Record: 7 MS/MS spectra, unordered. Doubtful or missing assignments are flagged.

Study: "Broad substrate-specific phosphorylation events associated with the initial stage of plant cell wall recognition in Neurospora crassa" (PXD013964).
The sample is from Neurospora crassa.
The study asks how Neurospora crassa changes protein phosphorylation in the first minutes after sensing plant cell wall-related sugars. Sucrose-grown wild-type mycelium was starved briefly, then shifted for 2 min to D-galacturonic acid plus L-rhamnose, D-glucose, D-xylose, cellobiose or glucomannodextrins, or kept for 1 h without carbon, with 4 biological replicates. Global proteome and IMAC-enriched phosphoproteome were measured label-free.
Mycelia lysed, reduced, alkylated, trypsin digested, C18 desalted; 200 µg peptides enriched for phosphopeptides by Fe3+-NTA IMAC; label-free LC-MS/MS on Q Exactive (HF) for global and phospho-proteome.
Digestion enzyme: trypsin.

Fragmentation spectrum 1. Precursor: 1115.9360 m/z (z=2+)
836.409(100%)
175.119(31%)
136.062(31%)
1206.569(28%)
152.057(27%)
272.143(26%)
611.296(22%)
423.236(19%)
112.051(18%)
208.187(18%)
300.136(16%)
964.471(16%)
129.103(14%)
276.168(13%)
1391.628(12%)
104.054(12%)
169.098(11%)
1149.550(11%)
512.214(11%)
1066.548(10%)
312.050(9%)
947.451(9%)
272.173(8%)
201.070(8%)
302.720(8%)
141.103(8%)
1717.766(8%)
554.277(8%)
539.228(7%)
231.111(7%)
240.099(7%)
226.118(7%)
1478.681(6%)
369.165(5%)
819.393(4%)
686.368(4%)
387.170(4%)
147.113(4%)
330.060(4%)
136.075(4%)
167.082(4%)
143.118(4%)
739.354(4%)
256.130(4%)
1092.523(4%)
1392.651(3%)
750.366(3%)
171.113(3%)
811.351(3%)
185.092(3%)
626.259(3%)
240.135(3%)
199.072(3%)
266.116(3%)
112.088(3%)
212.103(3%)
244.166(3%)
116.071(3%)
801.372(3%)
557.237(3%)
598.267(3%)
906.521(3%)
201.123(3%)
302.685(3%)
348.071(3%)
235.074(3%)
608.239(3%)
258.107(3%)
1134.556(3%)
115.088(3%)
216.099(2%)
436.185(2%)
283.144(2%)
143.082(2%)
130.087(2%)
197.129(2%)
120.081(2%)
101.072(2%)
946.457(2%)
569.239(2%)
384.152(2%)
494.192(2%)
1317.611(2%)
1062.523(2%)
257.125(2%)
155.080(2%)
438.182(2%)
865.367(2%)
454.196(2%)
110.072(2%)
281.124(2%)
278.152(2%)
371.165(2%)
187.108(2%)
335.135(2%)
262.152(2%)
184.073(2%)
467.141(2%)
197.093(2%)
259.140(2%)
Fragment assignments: y1+ +R at 175.119, y2+ +T at 276.168, y3+ +F at 423.236, y4+ +M at 554.277, y5+ +G at 611.296, y6+ +Q at 739.354, y7+ +P at 836.409, y8+ +Q at 964.471, y9+ +Q at 1092.523, y10+ +G at 1149.550, y11+ +G at 1206.569, y14+ +SGQ at 1478.681, y2-NH3+ at 259.140, y7-NH3+ at 819.393, y8-H2O+ at 946.457, y8-NH3+ at 947.451, y12-NH3+ at 1317.611, b2-H3PO4+ at 201.070, b3-H3PO4+ at 300.136, b4-H3PO4+ at 387.170, b4-H2O+ at 467.141, int(VS-H2O) at 169.098, int(VS) at 187.108, int(QP) at 226.118, int(QQ) at 257.125, int(QGGQ) at 371.165, Q immonium at 101.072, M immonium at 104.054, R-NH3 immonium at 112.088, F immonium at 120.081
Rank 1: MS[+79.9663]VSS[+79.9663]TSGQGGQQPQGMFTR (50%) or MS[+79.9663]VSST[+79.9663]SGQGGQQPQGMFTR (25%) or MSVS[+79.9663]S[+79.9663]TSGQGGQQPQGMFTR (10%) or MS[+79.9663]VS[+79.9663]STSGQGGQQPQGMFTR (5%)
Too few site-determining ions to place the modification firmly.

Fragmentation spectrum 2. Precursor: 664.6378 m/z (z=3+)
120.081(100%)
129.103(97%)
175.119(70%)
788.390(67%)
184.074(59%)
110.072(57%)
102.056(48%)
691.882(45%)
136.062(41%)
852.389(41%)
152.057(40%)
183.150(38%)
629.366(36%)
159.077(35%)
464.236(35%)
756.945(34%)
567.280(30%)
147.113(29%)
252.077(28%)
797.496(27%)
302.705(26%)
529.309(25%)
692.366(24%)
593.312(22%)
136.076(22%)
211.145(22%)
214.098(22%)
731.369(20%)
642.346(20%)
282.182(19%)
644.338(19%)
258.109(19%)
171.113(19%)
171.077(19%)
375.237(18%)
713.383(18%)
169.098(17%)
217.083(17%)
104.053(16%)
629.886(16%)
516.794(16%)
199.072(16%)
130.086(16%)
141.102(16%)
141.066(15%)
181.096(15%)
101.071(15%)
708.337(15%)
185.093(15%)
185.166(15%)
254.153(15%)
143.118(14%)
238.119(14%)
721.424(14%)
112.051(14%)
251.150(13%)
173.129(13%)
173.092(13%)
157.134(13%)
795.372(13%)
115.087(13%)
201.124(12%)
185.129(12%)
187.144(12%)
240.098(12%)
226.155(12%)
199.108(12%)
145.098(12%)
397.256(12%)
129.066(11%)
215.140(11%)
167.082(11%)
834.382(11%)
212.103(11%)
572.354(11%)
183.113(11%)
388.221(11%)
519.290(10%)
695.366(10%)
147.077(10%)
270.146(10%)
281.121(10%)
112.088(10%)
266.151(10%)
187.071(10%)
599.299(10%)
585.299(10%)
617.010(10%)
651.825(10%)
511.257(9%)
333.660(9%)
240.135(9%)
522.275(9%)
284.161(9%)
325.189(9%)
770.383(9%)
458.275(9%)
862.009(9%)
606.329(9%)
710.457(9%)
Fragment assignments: y1+ +R at 175.119, y3+ +SI at 375.237, y4+ +M[+15.9949] at 522.275, y5+ +A at 593.312, y6+ +D at 708.337, y7+ +S at 795.372, y8+ +G at 852.389, y4-CH4SO+ at 458.275, y5-CH4SO+ at 529.309, y6-CH4SO+ at 644.338, y7-CH4SO+ at 731.369, y8-CH4SO+ at 788.390, y8-H2O+ at 834.382, b3-H2O+ at 258.109, b7-H3PO4+ at 642.346, b8-H3PO4+ at 713.383, a2+ at 147.077, E immonium at 102.056, M immonium at 104.053, R-NH3 immonium at 112.088
Rank 1: SSTLS[+79.9663]ALASELGSDAM[+15.9949]SIR (30%) or SS[+79.9663]TLSALASELGSDAM[+15.9949]SIR (20%) or S[+79.9663]STLSALASELGSDAM[+15.9949]SIR (20%) or SST[+79.9663]LSALASELGSDAM[+15.9949]SIR (10%) or something unlisted (20%)
Too few site-determining ions to place the modification firmly.

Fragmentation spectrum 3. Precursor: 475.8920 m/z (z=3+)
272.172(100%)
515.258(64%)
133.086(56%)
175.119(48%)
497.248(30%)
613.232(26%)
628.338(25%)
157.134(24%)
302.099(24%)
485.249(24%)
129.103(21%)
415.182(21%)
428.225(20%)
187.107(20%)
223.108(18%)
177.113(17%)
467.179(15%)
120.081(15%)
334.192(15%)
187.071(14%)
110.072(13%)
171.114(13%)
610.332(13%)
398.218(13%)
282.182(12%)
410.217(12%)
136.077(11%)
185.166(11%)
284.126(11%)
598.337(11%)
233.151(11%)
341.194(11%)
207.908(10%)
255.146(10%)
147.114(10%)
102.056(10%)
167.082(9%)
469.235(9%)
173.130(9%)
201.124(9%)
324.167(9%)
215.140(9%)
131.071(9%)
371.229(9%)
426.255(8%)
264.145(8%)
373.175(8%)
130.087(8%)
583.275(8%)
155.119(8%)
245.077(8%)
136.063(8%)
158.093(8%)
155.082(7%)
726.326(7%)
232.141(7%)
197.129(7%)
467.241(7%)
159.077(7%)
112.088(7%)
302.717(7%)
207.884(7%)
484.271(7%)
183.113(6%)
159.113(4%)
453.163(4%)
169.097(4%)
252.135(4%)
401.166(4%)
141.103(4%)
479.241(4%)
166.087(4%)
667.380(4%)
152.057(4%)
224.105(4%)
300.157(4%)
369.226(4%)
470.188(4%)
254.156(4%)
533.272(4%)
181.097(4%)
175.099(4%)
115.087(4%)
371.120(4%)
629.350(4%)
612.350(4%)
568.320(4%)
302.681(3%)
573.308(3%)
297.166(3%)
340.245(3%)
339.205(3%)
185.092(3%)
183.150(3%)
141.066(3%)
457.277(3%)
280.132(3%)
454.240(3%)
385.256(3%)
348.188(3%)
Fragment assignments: y1+ +R at 175.119, y2+ +P at 272.172, y5+ +SSS[+79.9663] at 613.232, y6+ +I at 726.326, b2+ +IG at 171.114, b3+ +E at 300.157, b4+ +D at 415.182, y1-NH3+ at 158.093, y2-NH3+ at 255.146, y3-H3PO4+ at 341.194, y4-H3PO4+ at 428.225, y5-H3PO4+ at 515.258, y6-H3PO4+ at 628.338, y9-H2O++ at 497.248, b6-H2O+ at 583.275, int(GED) at 302.099, int(GEDV) at 401.166, E immonium at 102.056, R-NH3 immonium at 112.088
Rank 1: IGEDVSVISSS[+79.9663]PR (95%)

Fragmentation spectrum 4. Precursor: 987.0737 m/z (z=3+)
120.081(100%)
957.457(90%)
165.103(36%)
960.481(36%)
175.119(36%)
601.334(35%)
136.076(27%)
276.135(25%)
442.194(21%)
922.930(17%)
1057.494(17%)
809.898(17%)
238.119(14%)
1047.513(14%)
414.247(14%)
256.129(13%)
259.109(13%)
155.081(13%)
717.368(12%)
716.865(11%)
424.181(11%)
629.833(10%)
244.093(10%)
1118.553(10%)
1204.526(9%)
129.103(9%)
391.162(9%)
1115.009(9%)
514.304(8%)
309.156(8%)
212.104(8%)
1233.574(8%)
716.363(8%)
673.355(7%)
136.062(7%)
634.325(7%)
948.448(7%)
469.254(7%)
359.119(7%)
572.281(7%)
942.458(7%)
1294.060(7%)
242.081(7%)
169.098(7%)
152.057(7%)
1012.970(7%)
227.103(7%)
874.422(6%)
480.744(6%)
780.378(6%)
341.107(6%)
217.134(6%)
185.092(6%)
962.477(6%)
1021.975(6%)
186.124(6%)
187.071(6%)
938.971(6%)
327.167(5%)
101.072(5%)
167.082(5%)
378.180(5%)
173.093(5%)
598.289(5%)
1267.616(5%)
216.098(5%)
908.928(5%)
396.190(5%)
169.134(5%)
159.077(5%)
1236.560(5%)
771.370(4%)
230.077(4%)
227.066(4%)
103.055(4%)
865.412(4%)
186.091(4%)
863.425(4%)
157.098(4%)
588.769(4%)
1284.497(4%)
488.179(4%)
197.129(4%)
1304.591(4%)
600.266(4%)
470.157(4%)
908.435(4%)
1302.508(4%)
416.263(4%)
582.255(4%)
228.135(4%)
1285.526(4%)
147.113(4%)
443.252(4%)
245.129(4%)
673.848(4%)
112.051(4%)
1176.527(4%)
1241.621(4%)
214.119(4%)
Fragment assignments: y1+ +R at 175.119, y4+ +PLE at 514.304, y5+ +S at 601.334, y6+ +D at 716.363, y7+ +F at 863.425, y8+ +P at 960.481, y8++ at 480.744, y9+ +S at 1047.513, y10+ +A at 1118.553, y11+ +D at 1233.574, y12+ +A at 1304.591, y15++ +PGT at 780.378, y8-H2O+ at 942.458, b4-H2O+ at 469.254, b5-H2O+ at 598.289, b7-NH3+ at 771.370, b11-H3PO4+ at 1302.508, int(PGT-H2O) at 238.119, int(PGT) at 256.129, int(PGTA) at 327.167, int(PGTAD) at 442.194, Q immonium at 101.072, F immonium at 120.081, Y immonium at 136.076
Rank 1: RTQTEATS[+79.9663]DS[+79.9663]YPGTADASPFDSPLER (20%) or RTQT[+79.9663]EATSDS[+79.9663]YPGTADASPFDSPLER (15%) or RTQTEAT[+79.9663]SDS[+79.9663]YPGTADASPFDSPLER (10%) or RT[+79.9663]QTEATSDS[+79.9663]YPGTADASPFDSPLER (10%) or something unlisted (45%)
Too few site-determining ions to place the modification firmly.

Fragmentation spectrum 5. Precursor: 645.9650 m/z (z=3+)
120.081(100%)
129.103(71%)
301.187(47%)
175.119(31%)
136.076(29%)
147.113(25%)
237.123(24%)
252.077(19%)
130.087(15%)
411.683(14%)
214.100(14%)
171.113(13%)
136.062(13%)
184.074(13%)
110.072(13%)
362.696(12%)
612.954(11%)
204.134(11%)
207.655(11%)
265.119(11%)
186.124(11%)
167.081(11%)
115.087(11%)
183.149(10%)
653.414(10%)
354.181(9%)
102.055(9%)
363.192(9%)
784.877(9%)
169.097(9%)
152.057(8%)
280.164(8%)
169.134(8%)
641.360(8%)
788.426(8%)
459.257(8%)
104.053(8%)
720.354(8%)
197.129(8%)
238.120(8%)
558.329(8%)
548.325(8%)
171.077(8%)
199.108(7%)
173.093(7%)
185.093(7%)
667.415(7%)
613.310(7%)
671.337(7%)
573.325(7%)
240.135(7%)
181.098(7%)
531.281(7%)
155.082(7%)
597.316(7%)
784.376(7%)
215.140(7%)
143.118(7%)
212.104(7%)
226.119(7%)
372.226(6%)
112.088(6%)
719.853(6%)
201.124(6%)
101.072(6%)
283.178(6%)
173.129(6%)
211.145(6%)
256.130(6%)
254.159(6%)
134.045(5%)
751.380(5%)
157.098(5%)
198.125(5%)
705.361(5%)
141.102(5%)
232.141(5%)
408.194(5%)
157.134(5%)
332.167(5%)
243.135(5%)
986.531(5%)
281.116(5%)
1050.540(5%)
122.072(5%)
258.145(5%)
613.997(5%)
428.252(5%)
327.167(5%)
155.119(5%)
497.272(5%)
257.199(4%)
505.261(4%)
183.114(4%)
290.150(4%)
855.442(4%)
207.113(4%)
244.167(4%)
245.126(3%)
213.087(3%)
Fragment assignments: y1+ +K at 147.113, y2+ +G at 204.134, y3+ +P at 301.187, y4+ +A at 372.226, y5+ +S at 459.257, y6+ +V at 558.329, y7+ +M[+15.9949] at 705.361, y10+ +PTF at 1050.540, b2+ +KK at 257.199, b2++ at 129.103, y1-NH3+ at 130.087, y2-H2O+ at 186.124, y3-H2O+ at 283.178, y7-CH4SO+ at 641.360, y10-CH4SO+ at 986.531, p-H3PO4+++ at 613.310, int(APG) at 226.119, int(SAP-H2O) at 238.120, int(VSA-H2O) at 240.135, int(SAP) at 256.130, int(VSA) at 258.145, M immonium at 104.053, F immonium at 120.081
Rank 1: KKSS[+79.9663]PM[+15.9949]MPTFM[+15.9949]VSAPGK (50%) or KKS[+79.9663]SPMM[+15.9949]PTFM[+15.9949]VSAPGK (20%) or KKS[+79.9663]SPM[+15.9949]MPTFM[+15.9949]VSAPGK (15%) or KKSSPM[+15.9949]MPT[+79.9663]FM[+15.9949]VSAPGK (10%)
Too few site-determining ions to place the modification firmly.

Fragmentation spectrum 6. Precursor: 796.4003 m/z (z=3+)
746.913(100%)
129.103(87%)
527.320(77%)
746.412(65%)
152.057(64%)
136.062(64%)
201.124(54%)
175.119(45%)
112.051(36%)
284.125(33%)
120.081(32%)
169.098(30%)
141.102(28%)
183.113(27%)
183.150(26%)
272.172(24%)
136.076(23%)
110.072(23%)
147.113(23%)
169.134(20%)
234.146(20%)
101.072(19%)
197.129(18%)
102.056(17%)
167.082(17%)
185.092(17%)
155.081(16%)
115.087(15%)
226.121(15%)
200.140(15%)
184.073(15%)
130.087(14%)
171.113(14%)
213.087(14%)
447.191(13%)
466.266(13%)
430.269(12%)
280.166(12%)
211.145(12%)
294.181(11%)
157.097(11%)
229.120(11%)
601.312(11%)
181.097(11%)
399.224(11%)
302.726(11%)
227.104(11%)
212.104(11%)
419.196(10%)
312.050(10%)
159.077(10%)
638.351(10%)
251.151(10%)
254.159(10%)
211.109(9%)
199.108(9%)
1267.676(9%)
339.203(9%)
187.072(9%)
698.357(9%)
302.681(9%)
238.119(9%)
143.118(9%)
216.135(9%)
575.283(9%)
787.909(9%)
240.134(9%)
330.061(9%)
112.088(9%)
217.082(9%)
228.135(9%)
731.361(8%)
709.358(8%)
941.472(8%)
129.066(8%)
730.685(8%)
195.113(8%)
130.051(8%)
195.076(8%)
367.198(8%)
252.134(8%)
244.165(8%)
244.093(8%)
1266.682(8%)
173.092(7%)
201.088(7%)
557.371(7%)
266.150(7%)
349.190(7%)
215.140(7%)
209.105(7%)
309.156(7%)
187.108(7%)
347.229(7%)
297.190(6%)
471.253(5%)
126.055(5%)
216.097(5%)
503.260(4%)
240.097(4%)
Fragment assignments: y1+ +K at 147.113, y2+ +S at 234.146, y4+ +PV at 430.269, y5+ +P at 527.320, b2+ +EV at 229.120, y1-H2O+ at 129.103, y1-NH3+ at 130.087, y2-H2O+ at 216.135, y6-NH3+ at 638.351, b2-H2O+ at 211.109, a1+ at 102.056, a2+ at 201.124, Q immonium at 101.072, Y immonium at 136.076
Rank 1: EVPADYKPPTAVS[+79.9663]SPIQPPVSK (30%) or EVPADYKPPTAVSS[+79.9663]PIQPPVSK (20%) or EVPADYKPPT[+79.9663]AVSSPIQPPVSK (5%) or something unlisted (45%)
Too few site-determining ions to place the modification firmly.

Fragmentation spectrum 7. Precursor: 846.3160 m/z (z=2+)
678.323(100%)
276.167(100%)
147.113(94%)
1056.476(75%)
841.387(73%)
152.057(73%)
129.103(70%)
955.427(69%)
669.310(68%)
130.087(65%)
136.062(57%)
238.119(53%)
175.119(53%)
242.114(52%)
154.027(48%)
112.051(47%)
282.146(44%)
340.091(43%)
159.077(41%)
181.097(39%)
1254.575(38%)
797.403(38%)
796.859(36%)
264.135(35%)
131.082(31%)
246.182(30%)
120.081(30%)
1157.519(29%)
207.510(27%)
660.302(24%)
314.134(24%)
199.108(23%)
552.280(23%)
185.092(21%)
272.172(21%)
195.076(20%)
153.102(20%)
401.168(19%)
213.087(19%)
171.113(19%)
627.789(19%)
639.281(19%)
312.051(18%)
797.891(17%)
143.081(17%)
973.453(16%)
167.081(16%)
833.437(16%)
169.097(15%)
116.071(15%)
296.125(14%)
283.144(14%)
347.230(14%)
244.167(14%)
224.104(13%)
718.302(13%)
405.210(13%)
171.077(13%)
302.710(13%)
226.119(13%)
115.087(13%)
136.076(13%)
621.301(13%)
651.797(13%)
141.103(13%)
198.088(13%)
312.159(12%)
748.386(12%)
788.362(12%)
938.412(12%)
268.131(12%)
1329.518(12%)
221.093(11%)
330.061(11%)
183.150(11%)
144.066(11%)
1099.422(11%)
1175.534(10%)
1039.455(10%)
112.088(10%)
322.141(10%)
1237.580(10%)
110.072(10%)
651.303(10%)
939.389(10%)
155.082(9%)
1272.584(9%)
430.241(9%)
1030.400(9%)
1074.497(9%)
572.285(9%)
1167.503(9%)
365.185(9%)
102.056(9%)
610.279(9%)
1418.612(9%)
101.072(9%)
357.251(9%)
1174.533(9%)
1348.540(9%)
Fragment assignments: y1+ +R at 175.119, y2+ +T at 276.167, y3+ +E at 405.210, y4+ +F at 552.280, b2+ +SA at 159.077, b3+ +T[+79.9663] at 340.091, y5-H3PO4+ at 621.301, y6-H3PO4+ at 678.323, y7-H3PO4+ at 841.387, y8-H3PO4+ at 955.427, y9-H3PO4+ at 1056.476, y10-H3PO4+ at 1157.519, y11-H3PO4+ at 1254.575, y11-H3PO4++ at 627.789, y12-H3PO4++ at 718.302, b3-H3PO4+ at 242.114, a2+ at 131.082, E immonium at 102.056, R-NH3 immonium at 112.088, F immonium at 120.081, Y immonium at 136.076
Rank 1: SAT[+79.9663]PTTNYGS[+79.9663]FETR (90%)